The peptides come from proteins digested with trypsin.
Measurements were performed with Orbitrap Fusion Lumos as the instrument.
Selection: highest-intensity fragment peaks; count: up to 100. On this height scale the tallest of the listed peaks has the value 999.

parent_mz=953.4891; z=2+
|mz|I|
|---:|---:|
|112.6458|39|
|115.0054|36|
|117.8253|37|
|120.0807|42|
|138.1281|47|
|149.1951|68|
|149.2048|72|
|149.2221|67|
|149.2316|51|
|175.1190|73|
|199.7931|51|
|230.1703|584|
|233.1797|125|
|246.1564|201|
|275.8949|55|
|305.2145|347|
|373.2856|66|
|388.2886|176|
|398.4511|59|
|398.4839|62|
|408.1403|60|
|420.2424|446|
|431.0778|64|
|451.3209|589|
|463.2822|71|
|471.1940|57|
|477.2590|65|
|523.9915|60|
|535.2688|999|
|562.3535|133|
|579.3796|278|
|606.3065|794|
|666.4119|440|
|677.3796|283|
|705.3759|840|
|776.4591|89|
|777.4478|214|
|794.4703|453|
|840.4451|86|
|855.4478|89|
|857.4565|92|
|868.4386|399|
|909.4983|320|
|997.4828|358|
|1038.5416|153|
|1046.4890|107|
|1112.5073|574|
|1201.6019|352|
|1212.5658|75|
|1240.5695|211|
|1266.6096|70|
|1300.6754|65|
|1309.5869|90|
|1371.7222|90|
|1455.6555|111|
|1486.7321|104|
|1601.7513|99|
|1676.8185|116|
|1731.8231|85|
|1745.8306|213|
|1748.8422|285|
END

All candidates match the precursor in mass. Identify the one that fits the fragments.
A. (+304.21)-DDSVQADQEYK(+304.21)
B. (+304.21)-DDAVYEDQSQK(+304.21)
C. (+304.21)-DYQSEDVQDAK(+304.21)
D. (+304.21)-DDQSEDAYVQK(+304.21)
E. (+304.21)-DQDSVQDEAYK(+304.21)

B, (+304.21)-DDAVYEDQSQK(+304.21). Ion types: b and y; matched: 6 for A, 19 for B, 4 for C, 7 for D and 4 for E.

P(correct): 0.99
Interpreted peaks: 451.32: y1+, 579.38: y2+, 666.41: y3+, 794.47: y4+, 909.50: y5+, 1038.54: y6+, 1201.60: y7+, 1300.68: y8+, 1371.72: y9+, 1486.73: y10+, 420.24: b1+, 535.27: b2+, 606.31: b3+, 705.38: b4+, 868.44: b5+, 997.48: b6+, 1112.51: b7+, 1240.57: b8+, 1455.66: b10+, 562.35: y2-NH3+, 776.46: y4-H2O+, 777.45: y4-NH3+, 1309.59: b9-H2O+, 677.38: a4+, 840.45: a5+, 1212.57: a8+, 408.14: int(YED), 305.21: intact tag